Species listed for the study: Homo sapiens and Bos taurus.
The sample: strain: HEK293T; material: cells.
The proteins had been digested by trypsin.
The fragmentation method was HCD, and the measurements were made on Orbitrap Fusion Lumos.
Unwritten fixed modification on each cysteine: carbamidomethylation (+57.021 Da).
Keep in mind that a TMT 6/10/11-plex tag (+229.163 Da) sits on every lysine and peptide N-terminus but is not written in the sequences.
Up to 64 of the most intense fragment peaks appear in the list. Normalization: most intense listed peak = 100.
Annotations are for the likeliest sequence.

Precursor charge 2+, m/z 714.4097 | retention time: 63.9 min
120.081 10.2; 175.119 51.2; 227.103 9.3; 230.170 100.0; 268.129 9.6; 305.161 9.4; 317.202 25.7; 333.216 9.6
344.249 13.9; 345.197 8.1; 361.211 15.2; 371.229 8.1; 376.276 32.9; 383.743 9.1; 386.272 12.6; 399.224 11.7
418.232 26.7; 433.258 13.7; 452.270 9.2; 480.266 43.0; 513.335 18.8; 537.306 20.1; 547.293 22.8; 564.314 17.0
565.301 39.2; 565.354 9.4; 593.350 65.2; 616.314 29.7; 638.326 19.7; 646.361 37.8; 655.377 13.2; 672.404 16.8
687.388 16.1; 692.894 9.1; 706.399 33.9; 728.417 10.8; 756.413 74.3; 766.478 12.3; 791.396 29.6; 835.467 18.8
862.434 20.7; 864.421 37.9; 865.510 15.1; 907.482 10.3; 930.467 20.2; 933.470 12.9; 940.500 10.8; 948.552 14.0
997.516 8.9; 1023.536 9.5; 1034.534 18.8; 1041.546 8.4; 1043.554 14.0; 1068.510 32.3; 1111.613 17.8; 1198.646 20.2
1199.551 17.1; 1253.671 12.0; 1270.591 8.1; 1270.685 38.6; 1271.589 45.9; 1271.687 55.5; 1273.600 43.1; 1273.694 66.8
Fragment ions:
175.119,y1
230.170,intact tag
317.202,b1
399.224,int PSTL
452.270,a2
480.266,b2
565.354,a3
593.350,b3
655.377,y6-NH3
672.404,y6
728.417,a4
756.413,b4
835.467,y7
940.500,b6
948.552,y8
1023.536,b7-H2O
1041.546,b7
1111.613,y9
Top candidate: SYLYPSTLVR
Certainty: 0.99
Modified residues: only the fixed ones
Monoisotopic mass: 1426.8023 Da
Bonds covered: 7 of 9
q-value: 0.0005
Precursor neutral mass: 1426.805 Da
Order not shown by the fragments: P5-S6, L8-V9